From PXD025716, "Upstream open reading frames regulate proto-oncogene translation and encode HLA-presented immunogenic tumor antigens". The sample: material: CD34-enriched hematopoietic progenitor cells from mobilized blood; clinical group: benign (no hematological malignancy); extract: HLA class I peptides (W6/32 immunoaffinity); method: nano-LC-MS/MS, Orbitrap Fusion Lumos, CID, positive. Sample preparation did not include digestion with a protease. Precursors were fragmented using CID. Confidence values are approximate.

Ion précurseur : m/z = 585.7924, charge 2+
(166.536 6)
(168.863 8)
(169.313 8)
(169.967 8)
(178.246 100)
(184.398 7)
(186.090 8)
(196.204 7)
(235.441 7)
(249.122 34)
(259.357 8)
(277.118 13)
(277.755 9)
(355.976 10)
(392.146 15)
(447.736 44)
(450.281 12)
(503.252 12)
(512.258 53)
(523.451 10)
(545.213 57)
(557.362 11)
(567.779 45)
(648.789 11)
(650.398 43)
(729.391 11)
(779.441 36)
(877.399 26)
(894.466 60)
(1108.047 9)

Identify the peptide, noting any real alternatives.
{"FEDETVRKF": "high"}

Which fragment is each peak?
450.281 -> y3 | 650.398 -> y5 | 779.441 -> y6 | 894.466 -> y7 | 447.736 -> y7++ | 512.258 -> y8++ | 277.118 -> b2 | 392.146 -> b3 | 877.399 -> b7 | 503.252 -> b8++ | 249.122 -> a2

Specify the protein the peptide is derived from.
2'-5'-oligoadenylate synthase 2 (OAS2, P29728), residues 615 to 623.

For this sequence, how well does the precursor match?
The calculated value is m/z 585.7931, and the resulting error is -1.2 ppm.

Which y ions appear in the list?
y3, y5, y6, y7 and y8.

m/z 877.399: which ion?
m/z: 877.399 | Ion: b7 | Description: the first 7 residues (FEDETVR), charge 1+